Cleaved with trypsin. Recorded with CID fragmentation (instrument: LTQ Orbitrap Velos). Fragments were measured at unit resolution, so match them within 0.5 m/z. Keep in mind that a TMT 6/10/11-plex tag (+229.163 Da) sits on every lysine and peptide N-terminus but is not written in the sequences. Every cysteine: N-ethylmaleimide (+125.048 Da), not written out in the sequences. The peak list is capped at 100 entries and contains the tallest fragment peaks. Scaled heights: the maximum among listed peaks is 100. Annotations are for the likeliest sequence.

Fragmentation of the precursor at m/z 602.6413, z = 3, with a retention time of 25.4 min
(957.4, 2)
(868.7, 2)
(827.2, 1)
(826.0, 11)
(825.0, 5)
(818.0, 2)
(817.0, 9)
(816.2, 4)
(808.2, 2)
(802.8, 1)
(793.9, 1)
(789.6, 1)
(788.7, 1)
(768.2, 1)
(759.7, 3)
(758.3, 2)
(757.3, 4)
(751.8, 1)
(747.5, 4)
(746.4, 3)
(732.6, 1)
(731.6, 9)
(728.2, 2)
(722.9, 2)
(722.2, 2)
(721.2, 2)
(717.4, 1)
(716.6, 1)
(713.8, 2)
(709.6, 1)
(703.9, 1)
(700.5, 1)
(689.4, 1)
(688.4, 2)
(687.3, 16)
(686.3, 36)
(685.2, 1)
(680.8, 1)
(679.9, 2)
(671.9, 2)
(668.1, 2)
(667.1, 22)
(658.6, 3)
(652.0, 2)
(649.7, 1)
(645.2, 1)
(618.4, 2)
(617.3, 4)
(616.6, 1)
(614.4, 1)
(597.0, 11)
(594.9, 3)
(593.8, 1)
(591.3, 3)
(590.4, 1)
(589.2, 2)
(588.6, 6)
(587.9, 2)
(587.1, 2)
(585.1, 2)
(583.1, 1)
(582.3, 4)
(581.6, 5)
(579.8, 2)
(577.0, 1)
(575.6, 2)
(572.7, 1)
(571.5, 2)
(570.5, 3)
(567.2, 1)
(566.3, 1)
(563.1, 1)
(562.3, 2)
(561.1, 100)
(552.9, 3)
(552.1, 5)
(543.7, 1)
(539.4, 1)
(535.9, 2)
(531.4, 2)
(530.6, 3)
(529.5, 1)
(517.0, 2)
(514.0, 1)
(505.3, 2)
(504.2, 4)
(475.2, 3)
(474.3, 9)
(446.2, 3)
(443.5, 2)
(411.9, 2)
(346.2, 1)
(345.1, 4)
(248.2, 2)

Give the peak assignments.
- y10^2, 561.1
- b4, 686.3
- y12^2, 667.1
- b4+i, 687.3
- parent-H2O^3, 597.0
- b2, 474.3
- y13^2, 731.6
- y5, 504.2
- b5, 757.3
- b1, 345.1
- y6, 617.3
- y7, 746.4
- b2+i, 475.2
- a2, 446.2
- b9^2, 652.0
- y6+i, 618.4
- y5+i, 505.3
- b5+i, 758.3

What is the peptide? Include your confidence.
{"DEPDAFRELGTGNR": "near certain, 99%"}

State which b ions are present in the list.
b1, b2, b4, b5 and b9.

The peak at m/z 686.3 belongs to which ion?
mz=686.3; ion=b4; description=the first 4 residues (DEPD), charge 1+

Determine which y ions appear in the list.
y5, y6, y7, y10, y12 and y13.